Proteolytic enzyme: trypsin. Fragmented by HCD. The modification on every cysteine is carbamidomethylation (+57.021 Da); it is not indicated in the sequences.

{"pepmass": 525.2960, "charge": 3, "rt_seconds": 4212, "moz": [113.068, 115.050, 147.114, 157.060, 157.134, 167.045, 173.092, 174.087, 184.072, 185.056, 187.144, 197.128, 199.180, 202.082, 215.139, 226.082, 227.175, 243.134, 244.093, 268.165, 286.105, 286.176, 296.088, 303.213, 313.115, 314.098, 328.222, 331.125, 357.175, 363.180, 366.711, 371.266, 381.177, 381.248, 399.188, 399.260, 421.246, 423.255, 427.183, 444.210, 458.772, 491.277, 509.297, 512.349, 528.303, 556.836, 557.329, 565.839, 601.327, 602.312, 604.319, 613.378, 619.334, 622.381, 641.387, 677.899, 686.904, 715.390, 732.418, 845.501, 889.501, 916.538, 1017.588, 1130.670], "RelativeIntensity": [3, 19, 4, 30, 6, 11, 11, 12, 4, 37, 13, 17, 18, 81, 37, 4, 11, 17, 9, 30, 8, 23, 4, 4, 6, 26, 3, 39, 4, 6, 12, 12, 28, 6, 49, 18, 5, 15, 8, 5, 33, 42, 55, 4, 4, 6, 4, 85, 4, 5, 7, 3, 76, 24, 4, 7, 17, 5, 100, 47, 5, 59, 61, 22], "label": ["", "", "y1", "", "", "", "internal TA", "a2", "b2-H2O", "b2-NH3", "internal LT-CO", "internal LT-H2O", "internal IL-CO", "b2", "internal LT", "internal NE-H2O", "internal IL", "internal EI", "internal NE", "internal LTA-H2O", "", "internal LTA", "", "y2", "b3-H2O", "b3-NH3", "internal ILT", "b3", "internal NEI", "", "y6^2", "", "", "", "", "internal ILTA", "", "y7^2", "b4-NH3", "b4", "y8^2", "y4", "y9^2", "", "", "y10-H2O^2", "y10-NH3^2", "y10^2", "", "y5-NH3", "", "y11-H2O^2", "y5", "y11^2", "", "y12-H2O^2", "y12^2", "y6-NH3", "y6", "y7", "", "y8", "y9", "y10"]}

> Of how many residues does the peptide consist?
It contains 14 residues.

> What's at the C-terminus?
K, that is, lysine.

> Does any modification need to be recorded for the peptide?
No modification to report.

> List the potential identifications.
SNEILTAIIQGMRK
Confidence: high, 99%

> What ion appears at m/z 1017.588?
m/z 1017.588: y9, the last 9 residues (TAIIQGMRK), charge 1+.

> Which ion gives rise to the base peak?
Identity of m/z 732.418: y6 - the last 6 residues (IQGMRK), charge 1+.

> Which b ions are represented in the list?
b2, b3 and b4.